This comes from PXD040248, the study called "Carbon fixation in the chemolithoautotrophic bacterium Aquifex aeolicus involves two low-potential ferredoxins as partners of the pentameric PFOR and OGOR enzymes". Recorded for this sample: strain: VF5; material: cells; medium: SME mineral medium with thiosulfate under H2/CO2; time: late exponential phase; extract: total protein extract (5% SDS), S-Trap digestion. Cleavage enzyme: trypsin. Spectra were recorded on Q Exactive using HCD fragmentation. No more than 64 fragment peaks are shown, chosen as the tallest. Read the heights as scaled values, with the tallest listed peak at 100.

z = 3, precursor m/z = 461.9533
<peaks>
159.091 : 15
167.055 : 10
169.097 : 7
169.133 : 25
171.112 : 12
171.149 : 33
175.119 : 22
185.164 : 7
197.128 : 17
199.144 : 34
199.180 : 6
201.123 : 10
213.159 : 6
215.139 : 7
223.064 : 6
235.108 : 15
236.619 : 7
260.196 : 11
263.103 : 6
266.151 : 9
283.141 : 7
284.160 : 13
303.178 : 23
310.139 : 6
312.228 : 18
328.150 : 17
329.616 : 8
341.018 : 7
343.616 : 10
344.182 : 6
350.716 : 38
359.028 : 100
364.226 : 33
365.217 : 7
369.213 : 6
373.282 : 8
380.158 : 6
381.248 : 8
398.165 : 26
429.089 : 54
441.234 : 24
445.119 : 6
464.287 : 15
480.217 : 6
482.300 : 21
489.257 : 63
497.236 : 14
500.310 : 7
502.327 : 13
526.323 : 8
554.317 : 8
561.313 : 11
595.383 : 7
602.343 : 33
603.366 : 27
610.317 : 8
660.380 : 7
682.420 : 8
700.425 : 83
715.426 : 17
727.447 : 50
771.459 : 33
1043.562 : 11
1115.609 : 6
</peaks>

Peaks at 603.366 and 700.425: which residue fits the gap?
The step is 97.059; proline (P) has residue mass 97.053 and matches it.

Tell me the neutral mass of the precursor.
1382.838 Da, calculated as (m/z − 1.00728) × 3.

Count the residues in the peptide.
13 residues in total.

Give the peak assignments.
y6	700.425
y6^2+	350.716
b2	199.144
y7	771.459
a2	171.149
y5	603.366
internal PTEL	441.234
b5-H2O	482.300
b3	312.228
internal PTE	328.150
y4	502.327
y2	260.196
internal PTELL	554.317
y6-H2O	682.420
b4-H2O	381.248
y3	373.282
b5	500.310
b6-H2O	595.383
internal TEL	344.182
internal PTE-H2O	310.139

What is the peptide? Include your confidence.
{"VVLSTIAPTELLK": "99%"}